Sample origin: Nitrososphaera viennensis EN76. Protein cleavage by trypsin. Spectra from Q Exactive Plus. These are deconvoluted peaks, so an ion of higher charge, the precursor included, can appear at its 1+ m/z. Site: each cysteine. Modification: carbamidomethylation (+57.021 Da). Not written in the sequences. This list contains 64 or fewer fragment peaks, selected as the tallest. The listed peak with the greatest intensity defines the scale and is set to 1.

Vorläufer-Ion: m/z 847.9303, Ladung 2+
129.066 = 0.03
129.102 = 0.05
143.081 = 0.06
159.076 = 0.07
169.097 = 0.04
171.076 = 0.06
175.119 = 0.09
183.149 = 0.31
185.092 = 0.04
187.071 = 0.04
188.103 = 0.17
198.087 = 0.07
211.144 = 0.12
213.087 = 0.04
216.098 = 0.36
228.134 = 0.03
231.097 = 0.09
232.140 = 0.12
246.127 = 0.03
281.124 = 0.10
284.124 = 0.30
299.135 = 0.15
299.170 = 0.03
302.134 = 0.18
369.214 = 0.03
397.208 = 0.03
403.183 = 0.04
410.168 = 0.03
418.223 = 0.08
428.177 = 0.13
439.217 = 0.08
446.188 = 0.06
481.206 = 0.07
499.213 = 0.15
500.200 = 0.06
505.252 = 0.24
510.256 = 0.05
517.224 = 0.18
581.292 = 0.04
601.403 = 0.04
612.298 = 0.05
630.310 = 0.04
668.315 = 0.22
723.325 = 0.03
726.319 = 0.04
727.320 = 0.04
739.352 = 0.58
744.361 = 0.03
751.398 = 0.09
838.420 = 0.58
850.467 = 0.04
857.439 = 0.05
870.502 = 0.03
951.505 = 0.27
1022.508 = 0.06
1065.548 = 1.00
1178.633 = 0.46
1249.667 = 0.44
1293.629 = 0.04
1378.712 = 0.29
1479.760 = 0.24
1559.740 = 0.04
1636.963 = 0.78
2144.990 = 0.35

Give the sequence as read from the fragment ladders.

With a charge of 2+, the precursor at m/z 847.9303 amounts to 1693.846 Da as a neutral molecule.

Take water plus a proton (19.018) as the start and read the y series from the C-terminus:
y1 175.119: +156.101 = R
y2 232.140: +57.021 = G
y3 418.223: +186.083 = W
y4 505.252: +87.029 = S
y5 668.315: +163.063 = Y
y6 739.352: +71.037 = A
y7 838.420: +99.068 = V
y8 951.505: +113.085 = L/I
y9 1065.548: +114.043 = N
y10 1178.633: +113.085 = L/I
y11 1249.667: +71.034 = A
y12 1378.712: +129.045 = E
y13 1479.760: +101.048 = T
How far from the last y ion to MH+? 215.09 = possibly N + T, or Q + S (order not shown)

In the b series, reading runs from the N-terminus and begins at a proton (1.007):
b2 216.098: +215.091 = possibly N + T, or Q + S (order not shown)
b4 446.188: +230.090 = possibly E + T, or M + V (order not shown)
b5 517.224: +71.036 = A
b6 630.310: +113.086 = L/I
b8 857.439: +227.129 = possibly A + R, or L/I + N, or Q + V (order not shown)

Together the steps give <gap 215.091>TEALNLVAYSWGR, with each open stretch written as its mass. L = Leu or Ile.

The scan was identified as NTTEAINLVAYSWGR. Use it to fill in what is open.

NT weighs 215.091, for the gap of 215.091.
The whole peptide comes to 1693.842 Da, against 1693.846 measured.

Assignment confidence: 0.99
Matched peaks: 175.119 y1 | 232.140 y2 | 418.223 y3 | 505.252 y4 | 668.315 y5 | 739.352 y6 | 838.420 y7 | 951.505 y8 | 1065.548 y9 | 1178.633 y10 | 1249.667 y11 | 1378.712 y12 | 1479.760 y13 | 216.098 b2 | 446.188 b4 | 517.224 b5 | 630.310 b6 | 857.439 b8 | 198.087 b2-H2O | 299.135 b3-H2O | 428.177 b4-H2O | 499.213 b5-H2O | 500.200 b5-NH3 | 612.298 b6-H2O | 727.320 b7-NH3 | 188.103 a2 | 213.087 internal-TE-H2O | 228.134 internal-IN | 231.097 internal-TE | 284.124 internal-TEA-H2O | 299.170 internal-AIN | 302.134 internal-TEA | 403.183 internal-TTEA